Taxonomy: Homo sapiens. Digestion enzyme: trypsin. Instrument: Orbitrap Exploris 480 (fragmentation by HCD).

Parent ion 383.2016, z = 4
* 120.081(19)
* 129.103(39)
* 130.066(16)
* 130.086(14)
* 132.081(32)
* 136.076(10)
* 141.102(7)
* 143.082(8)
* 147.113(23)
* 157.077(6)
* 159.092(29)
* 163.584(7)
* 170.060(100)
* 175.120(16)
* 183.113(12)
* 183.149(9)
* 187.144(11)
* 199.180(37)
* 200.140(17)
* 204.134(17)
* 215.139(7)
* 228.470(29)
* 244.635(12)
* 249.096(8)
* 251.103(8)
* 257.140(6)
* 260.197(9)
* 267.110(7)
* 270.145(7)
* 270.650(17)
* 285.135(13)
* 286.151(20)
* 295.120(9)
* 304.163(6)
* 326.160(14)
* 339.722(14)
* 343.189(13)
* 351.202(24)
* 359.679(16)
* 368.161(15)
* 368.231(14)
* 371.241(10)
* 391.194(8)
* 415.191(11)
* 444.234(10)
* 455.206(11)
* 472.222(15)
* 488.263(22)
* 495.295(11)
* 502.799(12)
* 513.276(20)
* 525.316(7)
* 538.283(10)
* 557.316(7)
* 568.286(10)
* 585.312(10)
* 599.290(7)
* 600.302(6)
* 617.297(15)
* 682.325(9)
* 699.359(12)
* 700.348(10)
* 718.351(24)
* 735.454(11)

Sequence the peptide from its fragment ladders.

The precursor ion (m/z 383.2016, charge 4+) has a neutral mass of 1528.777 Da.

y ladder (C-terminus first), start = water + proton (19.018):
y1 147.113: +128.095 = K
y2 204.134: +57.021 = G
y3 351.202: +147.068 = F
y4 488.263: +137.061 = H
y5 617.297: +129.034 = E
y6 718.351: +101.054 = T
The gap from the last y ion to the whole peptide (MH+) is 811.43, which corresponds to a gap, left open

b ions in order from the N-terminus, measured from a proton (1.007):
b2 343.189: +342.182 = tentatively R + W, order unknown
b3 472.222: +129.033 = E
b4 585.312: +113.090 = L/I
b5 699.359: +114.047 = N

Across the two ladders, b 699.359 to the complement of y 718.351: 113.08 = L/I

Reading, N- to C-terminus: <342.182>ELNLTEHFGK (unresolved stretches are given as masses). Each L may be isoleucine.

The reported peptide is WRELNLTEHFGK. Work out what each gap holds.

WR accounts for the 342.182 gap (calc. 342.180).
Peptide mass: 1528.779 Da (calculated).

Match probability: 99%
Peak labels: 129.103 y1-H2O, 159.092 immonium W, 351.202 y3, 718.351 y6, 147.113 y1, 488.263 y4, 513.276 internal-RELN, 120.081 immonium F, 204.134 y2, 359.679 y6 2+, 617.297 y5, 472.222 b3, 326.160 b2-NH3, 130.086 y1-NH3, 343.189 b2, 699.359 b5, 244.635 y4 2+, 455.206 b3-NH3, 568.286 b4-NH3, 444.234 a3, 585.312 b4, 700.348 y6-H2O, 682.325 b5-NH3, 557.316 a4, 163.584 b2-NH3 2+, 599.290 y5-H2O